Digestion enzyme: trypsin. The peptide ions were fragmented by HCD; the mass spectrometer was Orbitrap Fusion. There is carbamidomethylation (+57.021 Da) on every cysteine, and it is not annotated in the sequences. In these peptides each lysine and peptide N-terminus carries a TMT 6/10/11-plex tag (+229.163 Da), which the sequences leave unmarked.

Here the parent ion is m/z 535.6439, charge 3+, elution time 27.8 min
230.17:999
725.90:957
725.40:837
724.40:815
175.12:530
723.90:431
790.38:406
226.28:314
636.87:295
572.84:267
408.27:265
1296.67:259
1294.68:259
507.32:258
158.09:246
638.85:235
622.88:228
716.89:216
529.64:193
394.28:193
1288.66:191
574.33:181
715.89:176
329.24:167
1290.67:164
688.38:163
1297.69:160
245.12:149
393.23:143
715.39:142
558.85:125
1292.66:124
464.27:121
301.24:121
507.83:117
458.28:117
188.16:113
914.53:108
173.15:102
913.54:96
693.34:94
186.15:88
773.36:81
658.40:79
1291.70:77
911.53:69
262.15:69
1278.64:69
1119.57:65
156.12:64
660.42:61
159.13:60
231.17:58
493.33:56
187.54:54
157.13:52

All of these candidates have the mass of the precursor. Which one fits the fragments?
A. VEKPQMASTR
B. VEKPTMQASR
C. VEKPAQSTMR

Candidate B.

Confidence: 99%
Assigned peaks: y1 = 175.12; y2 = 262.15; y6 = 693.34; y7 = 790.38; y8²⁺ = 574.33; y9²⁺ = 638.85; b1 = 329.24; b2 = 458.28; b3²⁺ = 408.27; b5²⁺ = 507.32; b6²⁺ = 572.84; b7²⁺ = 636.87; y1-NH3 = 158.09; y2-NH3 = 245.12; y7-NH3 = 773.36; a1 = 301.24; parent-H2O³⁺ = 529.64; cleaved tag = 230.17